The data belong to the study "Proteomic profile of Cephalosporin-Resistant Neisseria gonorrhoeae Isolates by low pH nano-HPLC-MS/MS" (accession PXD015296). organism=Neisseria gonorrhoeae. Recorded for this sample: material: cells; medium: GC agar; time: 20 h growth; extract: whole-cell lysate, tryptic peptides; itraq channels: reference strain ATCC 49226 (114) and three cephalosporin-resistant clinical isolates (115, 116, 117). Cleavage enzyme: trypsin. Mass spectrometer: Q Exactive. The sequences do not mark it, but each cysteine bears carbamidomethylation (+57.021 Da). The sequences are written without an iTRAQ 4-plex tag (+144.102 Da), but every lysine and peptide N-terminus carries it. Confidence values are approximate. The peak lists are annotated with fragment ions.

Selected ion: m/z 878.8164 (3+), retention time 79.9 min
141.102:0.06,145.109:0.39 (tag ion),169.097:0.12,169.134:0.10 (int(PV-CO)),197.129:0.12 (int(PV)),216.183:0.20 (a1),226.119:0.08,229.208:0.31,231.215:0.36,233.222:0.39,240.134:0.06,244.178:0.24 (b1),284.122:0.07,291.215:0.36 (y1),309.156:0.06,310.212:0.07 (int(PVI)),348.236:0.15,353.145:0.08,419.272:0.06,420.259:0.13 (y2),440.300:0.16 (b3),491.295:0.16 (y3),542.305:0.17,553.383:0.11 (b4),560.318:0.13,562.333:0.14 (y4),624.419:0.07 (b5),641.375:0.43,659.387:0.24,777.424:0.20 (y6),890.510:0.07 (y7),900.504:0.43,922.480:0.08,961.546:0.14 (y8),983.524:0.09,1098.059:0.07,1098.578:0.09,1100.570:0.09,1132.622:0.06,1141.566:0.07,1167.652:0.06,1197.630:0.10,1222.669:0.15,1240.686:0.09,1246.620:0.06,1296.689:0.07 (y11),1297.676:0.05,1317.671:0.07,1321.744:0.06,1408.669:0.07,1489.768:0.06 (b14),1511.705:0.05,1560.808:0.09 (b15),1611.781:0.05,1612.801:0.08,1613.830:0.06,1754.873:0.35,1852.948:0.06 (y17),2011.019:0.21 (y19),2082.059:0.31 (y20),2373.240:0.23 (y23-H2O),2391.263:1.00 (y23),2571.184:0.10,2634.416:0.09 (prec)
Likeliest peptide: VPVIAGTGANNTVEAIALSQAAEK and a sodium ion in place of a proton (+21.982 Da), position not fixed by the fragments - fairly confident
Protein match: 4-hydroxy-tetrahydrodipicolinate synthase (dapA, Q5F849)
Residues: 71-94
Observed mass: 2633.427 Da